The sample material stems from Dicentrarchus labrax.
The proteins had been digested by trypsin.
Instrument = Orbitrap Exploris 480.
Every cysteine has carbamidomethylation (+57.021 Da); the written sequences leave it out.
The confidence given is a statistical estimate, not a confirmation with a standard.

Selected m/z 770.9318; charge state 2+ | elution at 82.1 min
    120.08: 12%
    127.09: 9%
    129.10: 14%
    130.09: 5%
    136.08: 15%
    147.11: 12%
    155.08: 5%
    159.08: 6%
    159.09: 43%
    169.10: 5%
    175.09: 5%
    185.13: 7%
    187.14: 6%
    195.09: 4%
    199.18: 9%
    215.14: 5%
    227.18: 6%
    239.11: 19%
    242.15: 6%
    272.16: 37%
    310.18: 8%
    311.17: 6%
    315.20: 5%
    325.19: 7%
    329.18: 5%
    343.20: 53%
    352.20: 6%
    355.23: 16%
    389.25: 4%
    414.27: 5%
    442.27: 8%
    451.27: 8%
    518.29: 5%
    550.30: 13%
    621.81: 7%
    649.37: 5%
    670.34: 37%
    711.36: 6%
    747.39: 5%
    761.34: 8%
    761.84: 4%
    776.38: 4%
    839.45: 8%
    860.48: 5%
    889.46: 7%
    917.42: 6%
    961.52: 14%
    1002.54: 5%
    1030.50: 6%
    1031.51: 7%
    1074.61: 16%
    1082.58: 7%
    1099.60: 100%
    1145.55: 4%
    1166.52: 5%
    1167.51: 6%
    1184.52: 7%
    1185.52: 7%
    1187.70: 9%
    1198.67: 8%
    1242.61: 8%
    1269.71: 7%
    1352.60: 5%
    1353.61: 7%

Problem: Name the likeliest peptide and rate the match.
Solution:
  SALAVPLLEEEKNK 99%

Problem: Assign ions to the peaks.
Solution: 1099.60 = y9+, 343.20 = b4+, 272.16 = b3+, 355.23 = int. ALAV, 129.10 = y1-H2O+, 550.30 = y9++, 147.11 = y1+, 199.18 = int. LL-CO, 1198.67 = y10+, 442.27 = b5+, 325.19 = b4-H2O+, 1082.58 = y9-NH3+, 185.13 = int. AL, 1269.71 = y11+, 889.46 = y7+, 159.08 = b2+, 711.36 = int. PLLEEE, 227.18 = int. LL, 414.27 = a5+, 130.09 = y1-NH3+, 315.20 = a4+, 518.29 = y4+, 1002.54 = y8+, 776.38 = y6+, 389.25 = y3+

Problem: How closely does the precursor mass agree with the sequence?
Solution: Since the calculated m/z is 770.9327, the error works out to -1.2 ppm.

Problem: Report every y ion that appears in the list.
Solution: y1, y3, y4, y6, y7, y8, y9, y10 and y11.

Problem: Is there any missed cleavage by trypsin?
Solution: 1: after K12.

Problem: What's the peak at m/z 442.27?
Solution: The signal at m/z 442.27 corresponds to b5+, namely the first 5 residues (SALAV), charge 1+.